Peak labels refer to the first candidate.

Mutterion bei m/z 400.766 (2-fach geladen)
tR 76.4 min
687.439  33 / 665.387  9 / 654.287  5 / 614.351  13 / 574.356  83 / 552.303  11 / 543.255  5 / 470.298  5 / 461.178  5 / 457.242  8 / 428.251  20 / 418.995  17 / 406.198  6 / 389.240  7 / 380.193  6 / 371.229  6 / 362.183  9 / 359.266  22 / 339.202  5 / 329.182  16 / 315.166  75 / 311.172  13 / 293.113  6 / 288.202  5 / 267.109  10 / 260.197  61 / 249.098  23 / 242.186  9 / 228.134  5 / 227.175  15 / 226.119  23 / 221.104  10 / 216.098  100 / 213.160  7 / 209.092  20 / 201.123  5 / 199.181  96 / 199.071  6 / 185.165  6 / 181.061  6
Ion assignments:
260.197 → y2 +LK
359.266 → y3 +V
574.356 → y5 +SQ
687.439 → y6 +I
227.175 → b2 +II
242.186 → y2-H2O
470.298 → y4-NH3
199.181 → a2
311.172 → int(ISQ-H2O)
315.166 → int(SQV)
329.182 → int(ISQ)
428.251 → int(ISQV)
Candidate sequences:
- IISQVLK: moderate, 70%
- LLSQVLK: very weak, 25%

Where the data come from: Species of origin: Chlorobaculum tepidum TLS. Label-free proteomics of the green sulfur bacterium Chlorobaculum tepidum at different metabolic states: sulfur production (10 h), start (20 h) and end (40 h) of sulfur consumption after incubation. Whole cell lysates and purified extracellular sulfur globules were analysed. Sample details: material: whole cell lysate; time: 40 hours post incubation. The proteins had been digested by trypsin. Acquired with HCD fragmentation.